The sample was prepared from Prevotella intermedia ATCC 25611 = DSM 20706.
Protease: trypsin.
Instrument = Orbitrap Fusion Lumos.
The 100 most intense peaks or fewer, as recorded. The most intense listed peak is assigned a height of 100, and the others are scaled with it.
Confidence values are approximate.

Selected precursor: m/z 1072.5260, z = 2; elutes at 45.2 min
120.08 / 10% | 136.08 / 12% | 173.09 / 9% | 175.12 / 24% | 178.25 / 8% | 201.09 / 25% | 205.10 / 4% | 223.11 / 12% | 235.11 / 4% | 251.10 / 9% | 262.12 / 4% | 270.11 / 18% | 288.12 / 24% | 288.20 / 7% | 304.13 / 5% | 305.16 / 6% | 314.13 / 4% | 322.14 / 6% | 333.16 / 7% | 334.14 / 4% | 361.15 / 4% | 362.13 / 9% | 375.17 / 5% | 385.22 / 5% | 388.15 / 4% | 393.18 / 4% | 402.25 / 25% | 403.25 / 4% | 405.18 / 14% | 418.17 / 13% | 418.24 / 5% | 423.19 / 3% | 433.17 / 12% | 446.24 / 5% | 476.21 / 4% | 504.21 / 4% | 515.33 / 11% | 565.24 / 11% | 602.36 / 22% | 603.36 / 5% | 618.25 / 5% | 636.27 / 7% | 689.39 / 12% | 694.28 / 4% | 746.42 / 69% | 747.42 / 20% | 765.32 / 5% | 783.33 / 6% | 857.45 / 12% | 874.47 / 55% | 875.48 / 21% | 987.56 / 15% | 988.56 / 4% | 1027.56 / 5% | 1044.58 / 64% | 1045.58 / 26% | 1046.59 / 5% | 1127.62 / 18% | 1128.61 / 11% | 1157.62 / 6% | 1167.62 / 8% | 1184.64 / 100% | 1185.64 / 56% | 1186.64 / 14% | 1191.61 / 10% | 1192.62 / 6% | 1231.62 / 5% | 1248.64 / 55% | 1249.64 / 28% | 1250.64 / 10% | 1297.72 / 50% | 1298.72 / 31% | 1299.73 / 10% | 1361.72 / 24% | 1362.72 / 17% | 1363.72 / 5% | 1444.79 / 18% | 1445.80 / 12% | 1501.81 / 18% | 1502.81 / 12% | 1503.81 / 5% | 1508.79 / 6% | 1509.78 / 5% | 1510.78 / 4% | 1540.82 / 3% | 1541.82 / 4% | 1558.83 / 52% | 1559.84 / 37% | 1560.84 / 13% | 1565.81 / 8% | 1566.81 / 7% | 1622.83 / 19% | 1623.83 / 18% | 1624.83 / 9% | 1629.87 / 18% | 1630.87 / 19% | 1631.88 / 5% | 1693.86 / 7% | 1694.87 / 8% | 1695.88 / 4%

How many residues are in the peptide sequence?
Length: 21 residues.

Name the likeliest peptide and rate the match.
AESYAGGFLGM(ox)GLQGSSINIR (confidence 99%)

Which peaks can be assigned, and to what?
175.12 is y1; 288.20 is y2; 402.25 is y3; 515.33 is y4; 602.36 is y5; 689.39 is y6; 746.42 is y7; 874.47 is y8; 987.56 is y9; 1044.58 is y10; 1191.61 is y11; 1248.64 is y12; 1361.72 is y13; 1508.79 is y14; 1565.81 is y15; 1622.83 is y16; 1693.86 is y17; 201.09 is b2; 288.12 is b3; 783.33 is b8; 385.22 is y3-NH3; 857.45 is y8-NH3; 1027.56 is y10-NH3; 1127.62 is y11-CH4SO; 1184.64 is y12-CH4SO; 1231.62 is y12-NH3; 1297.72 is y13-CH4SO; 1444.79 is y14-CH4SO; 1501.81 is y15-CH4SO; 1558.83 is y16-CH4SO; 1629.87 is y17-CH4SO; 270.11 is b3-H2O; 433.17 is b4-H2O; 504.21 is b5-H2O; 618.25 is b7-H2O; 765.32 is b8-H2O; 173.09 is a2; 205.10 is int GF; 223.11 is int SY-CO; 235.11 is int YA; 251.10 is int SY; 262.12 is int GGF; 304.13 is int SYA-H2O; 322.14 is int SYA; 333.16 is int AGGF; 375.17 is int LGM(ox)G; 120.08 is imm(F); 136.08 is imm(Y); 403.25 is y3 13C; 603.36 is y5 13C; 747.42 is y7 13C; 875.48 is y8 13C; 988.56 is y9 13C; 1045.58 is y10 13C; 1046.59 is y10 13C2; 1128.61 is y11-CH4SO 13C; 1185.64 is y12-CH4SO 13C; 1186.64 is y12-CH4SO 13C2; 1192.62 is y11 13C; 1249.64 is y12 13C; 1250.64 is y12 13C2; 1298.72 is y13-CH4SO 13C; 1299.73 is y13-CH4SO 13C2; 1362.72 is y13 13C; 1363.72 is y13 13C2; 1445.80 is y14-CH4SO 13C; 1502.81 is y15-CH4SO 13C; 1503.81 is y15-CH4SO 13C2; 1509.78 is y14 13C; 1510.78 is y14 13C2; 1559.84 is y16-CH4SO 13C; 1560.84 is y16-CH4SO 13C2; 1566.81 is y15 13C; 1623.83 is y16 13C; 1624.83 is y16 13C2; 1630.87 is y17-CH4SO 13C; 1631.88 is y17-CH4SO 13C2; 1694.87 is y17 13C; 1695.88 is y17 13C2

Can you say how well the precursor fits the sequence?
Calculated m/z 1072.5257 implies an error of +0.3 ppm.

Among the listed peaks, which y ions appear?
y1, y2, y3, y4, y5, y6, y7, y8, y9, y10, y11, y12, y13, y14, y15, y16 and y17.